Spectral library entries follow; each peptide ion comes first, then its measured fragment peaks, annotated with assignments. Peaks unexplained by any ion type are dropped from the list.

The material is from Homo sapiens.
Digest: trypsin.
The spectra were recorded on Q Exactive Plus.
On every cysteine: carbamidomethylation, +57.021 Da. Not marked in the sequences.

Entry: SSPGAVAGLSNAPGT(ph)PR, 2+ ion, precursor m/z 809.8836
155.0813;12[internal-PG] 175.1180;8[y1+]
226.1180;31[internal-PGA] 272.1711;100[y2+]
311.1341;5[b4-H2O+] 325.1860;18[internal-PGAV]
382.1713;9[b5-H2O+] 396.2232;11[internal-PGAVA]
400.1806;5[b5+] 412.2223;4[y4-H3PO4+]
453.2448;5[internal-PGAVAG] 481.2399;6[b6-H2O+]
509.2818;17[y5-H3PO4+] 607.2592;20[y5+]
678.2984;6[y6+] 694.3613;6[y7-H3PO4+]
781.3947;21[y8-H3PO4+] 879.3702;14[y8+]
951.4995;31[y10-H3PO4+] 1022.5363;37[y11-H3PO4+]
1049.4788;18[y10+]
Estimated probability: 99%

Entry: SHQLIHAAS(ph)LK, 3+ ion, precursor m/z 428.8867
129.1018;86[y1-H2O+] 130.0848;40[y1-NH3+]
147.1129;40[y1+] 197.1054;19[a2+]
225.0979;100[b2+] 260.1961;17[y2+]
280.1408;5[internal-HAA] 304.6789;31[y6-H3PO4++]
322.1870;15[internal-IHA] 329.2179;7[y3-H3PO4+]
353.1559;51[b3+] 358.6945;31[b6++]
400.2549;25[y4-H3PO4+] 420.7280;11[b8-H2O++]
464.2430;15[b9-H3PO4++] 466.2406;50[b4+]
471.2913;50[y5-H3PO4+] 579.3262;32[b5+]
608.3501;24[y6-H3PO4+]
Estimated probability: 99%